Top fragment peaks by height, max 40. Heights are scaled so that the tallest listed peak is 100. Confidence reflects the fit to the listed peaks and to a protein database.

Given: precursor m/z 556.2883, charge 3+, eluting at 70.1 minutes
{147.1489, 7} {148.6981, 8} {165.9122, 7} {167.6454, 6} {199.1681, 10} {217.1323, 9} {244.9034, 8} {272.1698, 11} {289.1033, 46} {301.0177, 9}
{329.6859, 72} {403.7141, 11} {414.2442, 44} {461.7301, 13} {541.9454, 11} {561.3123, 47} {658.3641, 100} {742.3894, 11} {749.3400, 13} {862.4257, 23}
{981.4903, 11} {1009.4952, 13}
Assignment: DAQTPTLLFPFAAPR with a sodium ion in place of a proton (+21.982 Da); the site is not settled, 40% / something unlisted, 60%
Neutral mass: 1665.843 Da
Ions assigned:
ion	m/z
y2+ +PR	272.1698
y4+ +AA	414.2442
y5+ +F	561.3123
y6+ +P	658.3641
y6++	329.6859
b7+	749.3400
b8+ +L	862.4257
b9+ +F	1009.4952

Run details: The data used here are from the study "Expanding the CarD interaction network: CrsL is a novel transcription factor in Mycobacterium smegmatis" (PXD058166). The origin of the sample is Mycolicibacterium smegmatis. Sample details: material: cells; genotype: CarD-FLAG; treatment: anhydrotetracycline induction; dose: 1 ng/mL anhydrotetracycline; time: exponential phase (6 h); medium: Middlebrook 7H9 with 0.2% glycerol and 0.05% Tween 80; extract: anti-FLAG immunoprecipitation eluate. Digestion of the proteins employed trypsin. Spectra were acquired by HCD fragmentation; the instrument was Orbitrap Fusion Lumos.